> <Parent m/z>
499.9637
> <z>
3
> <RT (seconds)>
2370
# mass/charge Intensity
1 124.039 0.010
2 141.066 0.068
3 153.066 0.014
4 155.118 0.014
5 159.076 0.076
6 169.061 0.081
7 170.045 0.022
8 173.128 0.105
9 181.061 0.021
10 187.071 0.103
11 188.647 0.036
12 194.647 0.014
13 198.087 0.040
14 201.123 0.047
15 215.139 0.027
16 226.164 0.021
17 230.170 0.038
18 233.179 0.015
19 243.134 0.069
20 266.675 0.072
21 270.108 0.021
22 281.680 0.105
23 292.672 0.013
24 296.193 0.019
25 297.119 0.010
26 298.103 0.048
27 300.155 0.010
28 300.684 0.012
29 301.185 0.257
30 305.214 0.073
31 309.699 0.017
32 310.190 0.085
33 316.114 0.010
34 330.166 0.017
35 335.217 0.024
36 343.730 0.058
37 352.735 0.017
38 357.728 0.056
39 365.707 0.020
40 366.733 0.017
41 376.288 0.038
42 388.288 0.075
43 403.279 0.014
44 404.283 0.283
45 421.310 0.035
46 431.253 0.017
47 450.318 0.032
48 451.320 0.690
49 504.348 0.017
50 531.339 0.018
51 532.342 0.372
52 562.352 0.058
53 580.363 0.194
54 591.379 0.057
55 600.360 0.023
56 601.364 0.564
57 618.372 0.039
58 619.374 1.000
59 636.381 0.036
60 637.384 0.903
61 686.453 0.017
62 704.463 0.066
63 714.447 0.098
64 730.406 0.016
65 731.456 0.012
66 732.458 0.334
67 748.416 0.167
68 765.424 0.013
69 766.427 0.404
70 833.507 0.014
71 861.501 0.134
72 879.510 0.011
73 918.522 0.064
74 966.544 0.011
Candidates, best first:
1) [TMTpro]-VQSLEGEK[TMTpro] 0.99
Calculated mass: 1496.8696 Da; Share of listed intensity explained: 84%; Backbone bonds with an ion: 7 of 7; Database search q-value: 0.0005; Source protein: Microtubule-associated protein 1B (Map1b, P14873); Protein positions: 1766-1773; Organism: Mus musculus; Neutral mass: 1496.869 Da; Residues the ladder does not order: none
Fragment ions: 159.076: EG-CO internal | 169.061: EG-H2O internal | 173.128: SL-CO internal | 187.071: EG internal | 201.123: SL internal | 215.139: LE-CO internal | 226.164: y(1)^2 | 243.134: LE internal | 281.680: y(2)-H2O^2 | 298.103: EGE-H2O internal | 300.155: LEG internal | 305.214: tag ion | 310.190: y(3)-H2O^2 | 316.114: EGE internal | 330.166: SLE internal | 376.288: a(1) | 404.283: b(1) | 431.253: y(5)-H2O^2 | 451.320: y(1) | 504.348: a(2) | 532.342: b(2) | 562.352: y(2)-H2O | 580.363: y(2) | 591.379: a(3) | 601.364: b(3)-H2O | 619.374: b(3) | 637.384: y(3) | 704.463: a(4) | 714.447: b(4)-H2O | 732.458: b(4) | 748.416: y(4)-H2O | 766.427: y(4) | 833.507: a(5) | 861.501: b(5) | 879.510: y(5) | 918.522: b(6) | 966.544: y(6)

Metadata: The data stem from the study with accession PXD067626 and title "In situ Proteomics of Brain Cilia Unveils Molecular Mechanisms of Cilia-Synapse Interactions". The analysed material came from Mus musculus. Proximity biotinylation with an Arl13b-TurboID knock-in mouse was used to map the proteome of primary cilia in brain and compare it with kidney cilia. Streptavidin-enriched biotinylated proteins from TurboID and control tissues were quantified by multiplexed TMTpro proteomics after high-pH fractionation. enzyme=trypsin. The fragments were produced by HCD.